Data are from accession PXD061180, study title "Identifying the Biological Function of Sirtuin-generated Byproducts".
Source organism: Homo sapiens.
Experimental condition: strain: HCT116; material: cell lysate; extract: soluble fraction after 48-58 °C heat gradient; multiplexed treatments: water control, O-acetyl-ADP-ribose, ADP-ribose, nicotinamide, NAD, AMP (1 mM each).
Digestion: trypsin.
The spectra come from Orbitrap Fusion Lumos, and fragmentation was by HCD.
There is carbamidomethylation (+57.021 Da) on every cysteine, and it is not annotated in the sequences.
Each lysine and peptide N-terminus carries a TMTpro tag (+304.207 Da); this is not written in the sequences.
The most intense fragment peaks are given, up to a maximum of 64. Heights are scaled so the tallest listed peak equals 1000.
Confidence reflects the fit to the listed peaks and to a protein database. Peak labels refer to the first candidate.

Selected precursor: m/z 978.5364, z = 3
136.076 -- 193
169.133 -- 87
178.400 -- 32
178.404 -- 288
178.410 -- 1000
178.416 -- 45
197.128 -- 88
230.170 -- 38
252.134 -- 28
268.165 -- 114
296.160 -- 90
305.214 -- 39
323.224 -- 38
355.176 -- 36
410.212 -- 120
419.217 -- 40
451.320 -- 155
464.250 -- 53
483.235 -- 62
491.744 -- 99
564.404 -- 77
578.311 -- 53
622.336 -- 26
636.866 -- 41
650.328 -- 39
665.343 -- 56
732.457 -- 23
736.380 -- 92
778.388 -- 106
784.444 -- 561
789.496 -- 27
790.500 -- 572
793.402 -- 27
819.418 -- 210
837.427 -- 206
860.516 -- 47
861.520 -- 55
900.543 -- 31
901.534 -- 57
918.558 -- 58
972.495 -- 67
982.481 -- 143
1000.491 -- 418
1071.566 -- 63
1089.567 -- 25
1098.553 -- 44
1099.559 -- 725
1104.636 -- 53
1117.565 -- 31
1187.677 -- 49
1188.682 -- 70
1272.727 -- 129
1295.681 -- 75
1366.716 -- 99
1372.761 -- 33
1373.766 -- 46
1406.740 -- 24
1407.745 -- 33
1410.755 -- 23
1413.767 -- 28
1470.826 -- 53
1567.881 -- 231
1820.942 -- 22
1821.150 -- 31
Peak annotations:
- 136.076: Imm-Y
- 169.133: internal VP-CO
- 197.128: internal VP
- 268.165: internal PVA
- 296.160: internal PPT
- 305.214: tag ion
- 355.176: internal PAW
- 451.320: y1
- 464.250: internal PPTPA
- 483.235: internal PAWQ
- 564.404: y2
- 578.311: b3
- 636.866: y8++
- 650.328: internal PPTPAW
- 665.343: b4
- 736.380: b5
- 784.444: y11++
- 790.500: y4
- 819.418: b6-H2O
- 837.427: b6
- 900.543: y5-H2O
- 901.534: y5-NH3
- 918.558: y5
- 972.495: a7
- 982.481: b7-H2O
- 1000.491: b7
- 1071.566: a8
- 1099.559: b8
- 1104.636: y6
- 1272.727: y8
- 1295.681: b10
- 1366.716: b11
- 1373.766: y9
- 1470.826: y10
- 1567.881: y11
Putative peptide: GSESATYVPVAPPTPAWQPEIK - 99%
Formula: C123[13C]14H211N27[15N]4O39; Monoisotopic mass: 2932.5832 Da; Mass error: +1.4 ppm; Matched intensity: 67%; Backbone bonds with an ion: 16 of 21; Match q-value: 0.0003; Source protein: La-related protein 1 (LARP1, Q6PKG0); Taxon: Homo sapiens; Precursor neutral mass: 2932.587 Da